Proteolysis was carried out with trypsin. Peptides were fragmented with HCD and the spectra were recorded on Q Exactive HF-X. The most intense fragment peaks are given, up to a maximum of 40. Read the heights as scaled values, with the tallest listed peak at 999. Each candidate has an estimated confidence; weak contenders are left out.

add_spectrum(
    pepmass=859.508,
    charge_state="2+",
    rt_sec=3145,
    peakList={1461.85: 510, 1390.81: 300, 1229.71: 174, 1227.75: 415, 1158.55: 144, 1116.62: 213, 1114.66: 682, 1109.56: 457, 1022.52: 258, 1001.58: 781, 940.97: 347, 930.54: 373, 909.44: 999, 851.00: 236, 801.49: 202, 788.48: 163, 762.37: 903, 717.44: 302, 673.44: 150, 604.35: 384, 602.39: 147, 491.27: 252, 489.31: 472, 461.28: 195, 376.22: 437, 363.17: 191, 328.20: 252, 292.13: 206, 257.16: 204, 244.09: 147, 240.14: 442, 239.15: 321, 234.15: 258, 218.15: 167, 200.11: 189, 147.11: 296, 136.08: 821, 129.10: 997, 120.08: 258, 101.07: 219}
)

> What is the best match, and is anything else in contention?
- KQAYLLAEQAILGTAK - 99%

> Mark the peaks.
147.11 = y1 +K, 218.15 = y2 +A, 376.22 = y4 +GT, 489.31 = y5 +L, 602.39 = y6 +I, 673.44 = y7 +A, 801.49 = y8 +Q, 930.54 = y9 +E, 1001.58 = y10 +A, 1114.66 = y11 +L, 1227.75 = y12 +L, 1390.81 = y13 +Y, 1461.85 = y14 +A, 257.16 = b2 +KQ, 328.20 = b3 +A, 491.27 = b4 +Y, 604.35 = b5 +L, 717.44 = b6 +L, 788.48 = b7 +A, 1116.62 = b10 +EQA, 1229.71 = b11 +I, 129.10 = y1-H2O, 239.15 = b2-H2O, 240.14 = b2-NH3, 851.00 = precursor-NH3 2+, 200.11 = internal-QA, 363.17 = internal-QAY, 101.07 = imm(Q), 136.08 = imm(Y)

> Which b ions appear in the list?
b2, b3, b4, b5, b6, b7, b10 and b11.

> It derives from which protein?
Pyrroline-5-carboxylate reductase (proC, A0AAW9JUV1, Carnobacterium maltaromaticum), residues 203 to 218.